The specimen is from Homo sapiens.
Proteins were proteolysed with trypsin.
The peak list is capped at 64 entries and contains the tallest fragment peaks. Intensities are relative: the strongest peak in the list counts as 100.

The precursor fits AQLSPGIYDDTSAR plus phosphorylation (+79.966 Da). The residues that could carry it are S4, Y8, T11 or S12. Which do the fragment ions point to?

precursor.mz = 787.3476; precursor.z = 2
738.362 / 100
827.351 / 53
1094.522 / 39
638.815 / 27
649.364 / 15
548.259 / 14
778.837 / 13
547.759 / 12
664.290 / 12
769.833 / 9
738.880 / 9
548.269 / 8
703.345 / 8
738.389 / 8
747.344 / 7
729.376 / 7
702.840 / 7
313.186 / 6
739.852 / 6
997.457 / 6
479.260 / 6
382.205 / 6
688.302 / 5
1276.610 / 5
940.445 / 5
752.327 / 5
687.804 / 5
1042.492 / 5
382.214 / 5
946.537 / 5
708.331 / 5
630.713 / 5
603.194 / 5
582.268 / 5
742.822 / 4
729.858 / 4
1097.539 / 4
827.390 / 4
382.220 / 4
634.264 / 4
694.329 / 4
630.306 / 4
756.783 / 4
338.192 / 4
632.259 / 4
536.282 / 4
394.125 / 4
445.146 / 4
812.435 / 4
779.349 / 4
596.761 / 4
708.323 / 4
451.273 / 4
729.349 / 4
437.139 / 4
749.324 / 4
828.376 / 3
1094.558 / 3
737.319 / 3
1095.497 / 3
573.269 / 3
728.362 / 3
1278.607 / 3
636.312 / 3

The assignment to S4 agrees with y10 2+ at 547.759, y7 at 827.351 and y10 at 1094.522, while the assignment to Y8 does not. Putting the modification on S4 matches y10 2+ at 547.759, y7 at 827.351 and y10 at 1094.522; putting it on T11 does not. The modification must be on S4, not on S12, to fit y10 2+ at 547.759, y7 at 827.351 and y10 at 1094.522. The modified site is S4, giving AQLS[Phospho]PGIYDDTSAR.

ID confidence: very high, 99%
Marked peaks:
b3 313.186
b4-H3PO4 382.205
internal YDD 394.125
b5-H3PO4 479.260
b6-H3PO4 536.282
y10 2+ 547.759
y10 2+ isotope 548.259
y11-H3PO4 2+ 582.268
b6 634.264
y12-H3PO4 2+ 638.815
b7-H3PO4 649.364
y6 664.290
y12 2+ 687.804
y12 2+ isotope 688.302
y13-H3PO4 2+ 702.840
y13-H3PO4 2+ isotope 703.345
precursor-H3PO4 2+ 738.362
y13-H2O 2+ 742.822
b7 747.344
precursor-NH3 2+ 778.837
b8-H3PO4 812.435
y7 827.351
y8 940.445
y9 997.457
b10-H3PO4 1042.492
y10 1094.522
y12-H3PO4 1276.610